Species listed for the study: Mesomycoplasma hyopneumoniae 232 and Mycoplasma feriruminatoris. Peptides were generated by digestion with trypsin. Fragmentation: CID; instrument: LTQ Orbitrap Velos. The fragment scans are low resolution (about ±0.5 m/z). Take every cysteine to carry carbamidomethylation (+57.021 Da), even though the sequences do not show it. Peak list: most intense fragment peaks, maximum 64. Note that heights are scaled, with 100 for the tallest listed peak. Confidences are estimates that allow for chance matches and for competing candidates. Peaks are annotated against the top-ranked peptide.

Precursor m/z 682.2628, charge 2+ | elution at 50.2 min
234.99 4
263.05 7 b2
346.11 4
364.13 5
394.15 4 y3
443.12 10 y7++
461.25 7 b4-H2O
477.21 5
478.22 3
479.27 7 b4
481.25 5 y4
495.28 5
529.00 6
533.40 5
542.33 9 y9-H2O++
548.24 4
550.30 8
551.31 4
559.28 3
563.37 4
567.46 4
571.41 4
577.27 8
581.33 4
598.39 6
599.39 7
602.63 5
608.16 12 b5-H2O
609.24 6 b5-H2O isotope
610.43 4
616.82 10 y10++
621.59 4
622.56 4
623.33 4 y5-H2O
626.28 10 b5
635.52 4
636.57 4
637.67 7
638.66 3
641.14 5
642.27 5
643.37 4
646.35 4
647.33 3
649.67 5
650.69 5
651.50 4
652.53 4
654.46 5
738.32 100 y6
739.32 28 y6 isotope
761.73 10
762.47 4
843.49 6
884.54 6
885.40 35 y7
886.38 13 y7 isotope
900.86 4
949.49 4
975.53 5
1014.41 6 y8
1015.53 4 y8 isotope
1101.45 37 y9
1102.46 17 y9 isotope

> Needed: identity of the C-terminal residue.
K = lysine.

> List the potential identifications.
MMSEFPCSSCK
Assignment confidence: 0.99

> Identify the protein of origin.
UvrABC system protein A (uvrA, Q601B4, Mesomycoplasma hyopneumoniae), residues 406 to 416.